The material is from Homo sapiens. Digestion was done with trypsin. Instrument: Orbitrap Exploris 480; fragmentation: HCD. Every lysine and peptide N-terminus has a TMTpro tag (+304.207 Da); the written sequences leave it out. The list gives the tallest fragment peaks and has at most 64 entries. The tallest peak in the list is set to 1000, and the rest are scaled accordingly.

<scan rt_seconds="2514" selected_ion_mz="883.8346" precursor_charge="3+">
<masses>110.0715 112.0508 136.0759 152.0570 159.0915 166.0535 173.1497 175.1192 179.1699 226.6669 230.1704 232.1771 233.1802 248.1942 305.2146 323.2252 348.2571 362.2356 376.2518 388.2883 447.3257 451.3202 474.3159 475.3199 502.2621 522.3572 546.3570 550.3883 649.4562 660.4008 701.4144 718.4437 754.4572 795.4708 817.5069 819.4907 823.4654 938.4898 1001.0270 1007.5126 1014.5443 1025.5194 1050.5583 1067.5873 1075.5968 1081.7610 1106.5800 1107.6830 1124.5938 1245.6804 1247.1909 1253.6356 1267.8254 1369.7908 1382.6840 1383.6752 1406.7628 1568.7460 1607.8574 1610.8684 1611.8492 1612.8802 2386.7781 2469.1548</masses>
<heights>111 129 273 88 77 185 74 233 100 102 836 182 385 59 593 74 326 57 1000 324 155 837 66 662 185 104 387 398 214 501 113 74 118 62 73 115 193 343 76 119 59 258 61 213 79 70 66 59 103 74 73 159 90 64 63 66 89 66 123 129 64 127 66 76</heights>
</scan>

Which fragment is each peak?
451.3202: y1 +K; 550.3883: y2 +V; 649.4562: y3 +V; 1081.7610: y4 +K; 1267.8254: y6 +GE; 376.2518: b1 +A; 475.3199: b2 +V; 546.3570: b3 +A; 660.4008: b4 +N; 823.4654: b5 +Y; 938.4898: b6 +D; 1025.5194: b7 +S; 1124.5938: b8 +V; 1253.6356: b9 +E; 1382.6840: b10 +E; 1568.7460: b12 +GE; 1001.0270: b13^2+ +K; 1050.5583: b14^2+ +V; 754.4572: y8-H2O^2+; 1007.5126: b7-H2O; 1106.5800: b8-H2O; 348.2571: a1; 447.3257: a2; 795.4708: a5; 718.4437: int GEKV; 136.0759: immonium Y; 305.2146: tag ion

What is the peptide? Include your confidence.
AVANYDSVEEGEKVVK - 99%

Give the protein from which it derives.
Peroxisomal multifunctional enzyme type 2 (HSD17B4, P51659), residues 69 to 84.

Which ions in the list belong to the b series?
b1, b2, b3, b4, b5, b6, b7, b8, b9, b10, b12, b13 and b14.

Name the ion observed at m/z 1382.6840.
m/z 1382.6840 is assigned as b10, that is, the first 10 residues (AVANYDSVEE), charge 1+.

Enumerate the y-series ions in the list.
y1, y2, y3, y4 and y6.